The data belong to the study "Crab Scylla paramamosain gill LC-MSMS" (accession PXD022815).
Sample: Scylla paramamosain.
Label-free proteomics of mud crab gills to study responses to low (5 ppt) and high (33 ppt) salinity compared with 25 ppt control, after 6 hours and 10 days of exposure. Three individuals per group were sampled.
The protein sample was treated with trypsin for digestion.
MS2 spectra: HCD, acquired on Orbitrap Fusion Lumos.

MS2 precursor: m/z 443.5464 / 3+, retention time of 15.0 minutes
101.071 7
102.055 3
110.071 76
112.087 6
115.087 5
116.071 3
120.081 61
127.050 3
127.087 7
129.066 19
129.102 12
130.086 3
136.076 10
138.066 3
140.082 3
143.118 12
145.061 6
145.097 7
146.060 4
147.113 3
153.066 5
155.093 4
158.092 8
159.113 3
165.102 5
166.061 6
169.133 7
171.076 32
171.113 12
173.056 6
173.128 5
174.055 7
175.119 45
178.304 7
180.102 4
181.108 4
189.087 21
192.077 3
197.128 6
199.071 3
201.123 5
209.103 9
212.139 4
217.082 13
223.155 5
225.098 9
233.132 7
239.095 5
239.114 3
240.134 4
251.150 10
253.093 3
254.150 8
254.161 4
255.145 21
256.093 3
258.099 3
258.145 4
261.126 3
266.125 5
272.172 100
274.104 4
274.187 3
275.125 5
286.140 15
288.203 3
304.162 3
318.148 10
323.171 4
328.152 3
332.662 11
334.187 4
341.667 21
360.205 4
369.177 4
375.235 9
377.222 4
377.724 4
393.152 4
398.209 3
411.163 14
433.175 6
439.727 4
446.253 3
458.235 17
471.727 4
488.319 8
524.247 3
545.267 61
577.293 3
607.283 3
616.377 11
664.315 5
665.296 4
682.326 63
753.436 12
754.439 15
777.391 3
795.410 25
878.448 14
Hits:
- TDGLM[+15.9949]IHSGEPR - firm, 99%
Chemical formula: C54H89N17O20S | Error: -1.3 ppm | Share of listed intensity explained: 62% | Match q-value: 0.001 | Precursor neutral mass: 1327.617 Da | Cleavage: one end was not made by the enzyme | Order not fixed by the main ion series: T1-D2, G9-E10
Annotated peaks: 272.17 (y2), 110.07 (immonium H), 682.33 (y6), 545.27 (y5), 175.12 (y1), 795.41 (y7), 341.67 (y6++), 255.15 (y2-NH3), 189.09 (a2), 458.24 (y4), 286.14 (int DGL), 878.45 (y8-CH4SO), 411.16 (int HSGE), 217.08 (b2), 171.11 (int GL), 143.12 (int GL-CO), 332.66 (y6-H2O++), 251.15 (int IH), 318.15 (int GLM[+15.9949]), 225.10 (int HS), 158.09 (y1-NH3), 233.13 (int LM[+15.9949]-CO), 433.18 (int DGLM[+15.9949]), 145.06 (int SG), 112.09 (immonium R-NH3), 173.06 (int DG), 664.32 (y6-H2O), 223.16 (int IH-CO), 369.18 (b4-H2O), 665.30 (y6-NH3), 439.73 (y8-CH4SO++), 274.10 (b3), 471.73 (y8++), 254.16 (y2-H2O), 127.05 (int SG-H2O), 199.07 (b2-H2O), 102.06 (immonium E), 261.13 (int LM[+15.9949]), 256.09 (b3-H2O), 398.21 (y7++)